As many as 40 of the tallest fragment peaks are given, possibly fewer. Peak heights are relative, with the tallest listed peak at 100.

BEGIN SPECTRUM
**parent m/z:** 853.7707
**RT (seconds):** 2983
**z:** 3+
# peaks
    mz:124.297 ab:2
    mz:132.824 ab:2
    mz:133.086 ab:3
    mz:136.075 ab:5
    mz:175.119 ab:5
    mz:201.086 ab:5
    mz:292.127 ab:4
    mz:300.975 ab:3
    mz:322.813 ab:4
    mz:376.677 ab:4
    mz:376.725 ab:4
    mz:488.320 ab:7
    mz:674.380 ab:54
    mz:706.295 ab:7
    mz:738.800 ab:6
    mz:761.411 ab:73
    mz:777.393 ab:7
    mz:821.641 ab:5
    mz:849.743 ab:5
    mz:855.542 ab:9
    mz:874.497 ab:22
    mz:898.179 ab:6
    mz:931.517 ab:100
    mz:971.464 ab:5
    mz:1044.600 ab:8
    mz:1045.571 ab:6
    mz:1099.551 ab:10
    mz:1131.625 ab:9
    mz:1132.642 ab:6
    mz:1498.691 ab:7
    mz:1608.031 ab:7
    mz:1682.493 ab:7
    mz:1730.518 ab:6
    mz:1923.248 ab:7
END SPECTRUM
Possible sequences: {"LQNGPIGQYGAAEESIGISGESIIR": "fairly high, 90%"}
Modified residues: none | Elemental formula: C110H179N31O39 | Calculated mass: 2558.2976 Da | Intensity explained: 72% | Protein match: E3 ubiquitin-protein ligase TRIM23 (TRIM23, P36406) | Protein's organism: Homo sapiens | Observed mass: 2558.290 Da
Fragment assignments:
136.075	imm. Y
175.119	y1
201.086	int. AE
292.127	int. QY
488.320	y4
674.380	y6
761.411	y7
874.497	y8
931.517	y9
1044.600	y10
1099.551	b11
1131.625	y11

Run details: The sample under study is from Homo sapiens. Protease used: trypsin. How were the ions fragmented? By HCD.